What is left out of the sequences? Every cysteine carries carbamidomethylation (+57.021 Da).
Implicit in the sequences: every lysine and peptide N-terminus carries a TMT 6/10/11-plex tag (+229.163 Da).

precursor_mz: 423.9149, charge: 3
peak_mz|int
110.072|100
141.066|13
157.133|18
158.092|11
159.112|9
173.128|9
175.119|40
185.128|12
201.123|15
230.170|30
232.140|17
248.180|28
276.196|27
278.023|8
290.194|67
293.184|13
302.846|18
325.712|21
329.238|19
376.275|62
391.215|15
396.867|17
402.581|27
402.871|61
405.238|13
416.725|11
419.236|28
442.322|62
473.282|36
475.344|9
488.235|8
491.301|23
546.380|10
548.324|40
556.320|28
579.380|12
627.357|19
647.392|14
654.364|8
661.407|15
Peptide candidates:
1) VLHAM(ox)GAAVR: 99%
Formula: C52[13C]4H97N16[15N]O14S
Error: +0.2 ppm
Explained intensity: 48%
Bond coverage: 6 of 9
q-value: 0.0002
From protein: UDP-N-acetylmuramoylalanine--D-glutamate ligase (murD, A0A6P1ZN46)
Organism: Oceanidesulfovibrio marinus
Precursor neutral mass: 1268.723 Da
Interpreted peaks:
110.072  immonium H
158.092  y1-NH3
175.119  y1
230.170  cleaved tag
290.194  b3++
325.712  b4++
329.238  b1
402.581  parent-CH4SO+++
442.322  b2
473.282  y5
556.320  y6-CH4SO
579.380  b3
627.357  y7-CH4SO

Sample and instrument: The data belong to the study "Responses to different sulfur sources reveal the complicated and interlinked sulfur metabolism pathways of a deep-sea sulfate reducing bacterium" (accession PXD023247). The biological source of the sample is Oceanidesulfovibrio marinus. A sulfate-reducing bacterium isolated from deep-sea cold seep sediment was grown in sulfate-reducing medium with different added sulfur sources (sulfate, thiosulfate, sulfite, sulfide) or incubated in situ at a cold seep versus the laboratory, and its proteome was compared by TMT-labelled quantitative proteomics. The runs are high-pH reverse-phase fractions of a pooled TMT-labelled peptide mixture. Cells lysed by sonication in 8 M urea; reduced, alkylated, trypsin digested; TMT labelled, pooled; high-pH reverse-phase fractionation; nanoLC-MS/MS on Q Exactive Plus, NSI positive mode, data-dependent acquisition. Recorded for this sample: run type: fraction series; strain: CS1; material: cells. Digestion of the proteins employed trypsin. MS2 spectra: HCD, acquired on Q Exactive Plus.